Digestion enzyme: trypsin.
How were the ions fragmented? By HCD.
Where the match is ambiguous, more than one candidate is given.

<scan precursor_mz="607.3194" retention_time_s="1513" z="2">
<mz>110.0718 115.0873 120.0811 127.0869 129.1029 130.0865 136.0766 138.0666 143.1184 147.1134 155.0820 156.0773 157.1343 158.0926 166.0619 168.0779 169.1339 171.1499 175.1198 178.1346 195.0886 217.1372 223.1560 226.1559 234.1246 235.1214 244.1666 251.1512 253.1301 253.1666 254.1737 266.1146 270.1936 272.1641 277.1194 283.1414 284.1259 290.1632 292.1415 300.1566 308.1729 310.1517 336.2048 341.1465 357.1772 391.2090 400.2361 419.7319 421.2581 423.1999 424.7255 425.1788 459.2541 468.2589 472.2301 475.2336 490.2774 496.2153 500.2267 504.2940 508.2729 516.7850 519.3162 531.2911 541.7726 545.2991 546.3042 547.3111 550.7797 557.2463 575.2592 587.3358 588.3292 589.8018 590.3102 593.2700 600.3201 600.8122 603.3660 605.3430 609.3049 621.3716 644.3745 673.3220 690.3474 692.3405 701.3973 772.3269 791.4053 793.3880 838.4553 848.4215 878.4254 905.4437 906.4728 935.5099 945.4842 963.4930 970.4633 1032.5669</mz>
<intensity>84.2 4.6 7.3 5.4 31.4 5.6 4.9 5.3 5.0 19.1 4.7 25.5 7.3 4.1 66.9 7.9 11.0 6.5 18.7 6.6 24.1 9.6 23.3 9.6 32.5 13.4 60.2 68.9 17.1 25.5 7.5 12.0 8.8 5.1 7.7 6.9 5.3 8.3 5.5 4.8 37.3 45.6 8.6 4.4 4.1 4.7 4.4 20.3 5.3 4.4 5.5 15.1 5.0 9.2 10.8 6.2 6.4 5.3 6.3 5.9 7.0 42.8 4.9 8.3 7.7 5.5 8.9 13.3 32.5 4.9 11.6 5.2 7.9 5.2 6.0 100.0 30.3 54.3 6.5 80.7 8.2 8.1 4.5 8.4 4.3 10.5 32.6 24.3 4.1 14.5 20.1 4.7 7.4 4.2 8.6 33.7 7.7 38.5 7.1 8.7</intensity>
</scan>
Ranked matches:
  IHGLTVPADGPH (almost certain)
Modified residues: none
Calculated mass: 1212.6251 Da
Matched intensity: 39%
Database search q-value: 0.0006
Precursor neutral mass: 1212.624 Da
Specificity: one end was not made by the enzyme
What each peak is:
- Imm-H, 110.0718
- y1-H2O, 138.0666
- y1, 156.0773
- a2, 223.1560
- y2-H2O, 235.1214
- b2, 251.1512
- y2, 253.1301
- int. PAD, 284.1259
- b3-H2O, 290.1632
- y3-H2O, 292.1415
- b3, 308.1729
- y3, 310.1517
- int. PADG, 341.1465
- b4, 421.2581
- y4, 425.1788
- y5, 496.2153
- b5-H2O, 504.2940
- y11-H2O++, 541.7726
- y11++, 550.7797
- y6-H2O, 575.2592
- y6, 593.2700
- b6-H2O, 603.3660
- b6, 621.3716
- y7, 692.3405
- y8, 793.3880
- y9, 906.4728
- y10-H2O, 945.4842
- y10, 963.4930